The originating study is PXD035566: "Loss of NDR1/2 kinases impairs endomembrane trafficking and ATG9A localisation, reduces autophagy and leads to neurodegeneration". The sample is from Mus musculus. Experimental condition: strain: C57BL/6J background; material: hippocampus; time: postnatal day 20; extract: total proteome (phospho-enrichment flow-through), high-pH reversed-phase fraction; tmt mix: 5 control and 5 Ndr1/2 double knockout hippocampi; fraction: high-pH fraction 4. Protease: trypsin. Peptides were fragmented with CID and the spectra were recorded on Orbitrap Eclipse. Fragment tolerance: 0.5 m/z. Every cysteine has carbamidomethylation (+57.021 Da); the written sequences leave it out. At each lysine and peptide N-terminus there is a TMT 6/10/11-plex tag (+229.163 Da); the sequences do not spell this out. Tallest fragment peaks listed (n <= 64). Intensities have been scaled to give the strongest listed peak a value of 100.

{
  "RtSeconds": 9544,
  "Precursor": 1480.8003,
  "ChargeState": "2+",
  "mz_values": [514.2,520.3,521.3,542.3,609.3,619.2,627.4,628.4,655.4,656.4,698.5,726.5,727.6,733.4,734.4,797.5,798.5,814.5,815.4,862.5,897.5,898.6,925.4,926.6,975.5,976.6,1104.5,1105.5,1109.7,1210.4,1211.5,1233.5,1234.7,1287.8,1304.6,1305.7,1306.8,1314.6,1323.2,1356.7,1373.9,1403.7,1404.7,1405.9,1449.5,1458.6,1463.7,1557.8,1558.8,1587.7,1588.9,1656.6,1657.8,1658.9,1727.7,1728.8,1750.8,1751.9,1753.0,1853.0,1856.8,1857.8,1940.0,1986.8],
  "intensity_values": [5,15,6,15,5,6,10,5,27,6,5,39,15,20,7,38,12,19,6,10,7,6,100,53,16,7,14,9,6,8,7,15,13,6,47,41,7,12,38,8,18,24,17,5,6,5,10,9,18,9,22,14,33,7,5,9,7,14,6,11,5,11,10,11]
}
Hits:
1. SPQLAAQPSTYLAVAEELENVSGK (near certain, 99%)
PTMs: only the fixed ones
Formula: C125[13C]8H216N30[15N]2O43
Mass error: -1.6 ppm
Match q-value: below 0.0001
Protein match: Retinol dehydrogenase 13 (Rdh13, Q8CEE7)
Residues: 263-286
Neutral mass: 2959.586 Da
Marked peaks: 514.2 (a3), 520.3 (y3), 521.3 (y3 M+1), 542.3 (b3), 619.2 (y4), 627.4 (a4), 655.4 (b4), 656.4 (b4 M+1), 698.5 (a5), 726.5 (b5), 727.6 (b5 M+1), 733.4 (y5), 734.4 (y5 M+1), 797.5 (b6), 798.5 (b6 M+1), 862.5 (y6), 897.5 (a7), 925.4 (b7), 926.6 (b7 M+1), 975.5 (y7), 976.6 (y7 M+1), 1104.5 (y8), 1105.5 (y8 M+1), 1109.7 (b9), 1210.4 (y21++), 1233.5 (y9), 1234.7 (y9 M+1), 1304.6 (y10), 1305.7 (y10 M+1), 1356.7 (b11-NH3), 1403.7 (y11), 1404.7 (y11 M+1), 1557.8 (b13), 1587.7 (y13), 1750.8 (y14)